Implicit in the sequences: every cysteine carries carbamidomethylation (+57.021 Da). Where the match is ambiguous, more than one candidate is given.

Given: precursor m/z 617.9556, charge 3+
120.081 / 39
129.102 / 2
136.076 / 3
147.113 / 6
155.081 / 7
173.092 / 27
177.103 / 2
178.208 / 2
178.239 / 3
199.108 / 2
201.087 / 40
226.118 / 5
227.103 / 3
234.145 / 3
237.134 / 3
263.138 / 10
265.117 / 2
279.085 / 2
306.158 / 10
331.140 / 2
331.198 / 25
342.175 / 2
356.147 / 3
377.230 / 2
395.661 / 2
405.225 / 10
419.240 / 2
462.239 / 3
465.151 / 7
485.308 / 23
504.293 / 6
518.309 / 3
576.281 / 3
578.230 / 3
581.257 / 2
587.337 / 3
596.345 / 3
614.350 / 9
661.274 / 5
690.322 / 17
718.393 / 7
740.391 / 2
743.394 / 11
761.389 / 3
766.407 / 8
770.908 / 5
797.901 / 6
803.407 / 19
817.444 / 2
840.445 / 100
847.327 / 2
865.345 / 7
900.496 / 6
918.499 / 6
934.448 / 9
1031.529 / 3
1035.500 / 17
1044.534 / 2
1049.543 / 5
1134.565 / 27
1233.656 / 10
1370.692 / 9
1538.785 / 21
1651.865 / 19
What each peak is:
  120.081 F immonium
  129.102 y1-H2O
  147.113 y1
  279.085 b2
  356.147 int(PEE)
  465.151 b4
  485.308 y4
  578.230 b5
  581.257 int(PEEPQ)
  596.345 y5-H2O
  614.350 y5
  661.274 b6-H2O
  743.394 y6
  840.445 y7
  847.327 b8-H2O
  865.345 b8
  1044.534 y9
  1370.692 y12-NH3
Ranked matches:
1) M(ox)MGELTEGFPEEPQIK	low, 50%
2) MM(ox)GELTEGFPEEPQIK	low, 45%

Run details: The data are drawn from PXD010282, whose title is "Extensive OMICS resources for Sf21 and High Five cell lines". The study covers Spodoptera frugiperda and Trichoplusia ni. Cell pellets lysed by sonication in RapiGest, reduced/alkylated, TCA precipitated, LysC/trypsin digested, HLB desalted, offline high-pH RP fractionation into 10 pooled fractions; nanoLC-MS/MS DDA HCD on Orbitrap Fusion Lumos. Experimental condition: strain: High Five; material: cells; extract: tryptic peptides, high pH reversed-phase prefractionated; method: MaxQuant Andromeda peak list, HCD FTMS. For digestion, trypsin was used. Charge deconvolution was applied to those fragments whose charge was readable.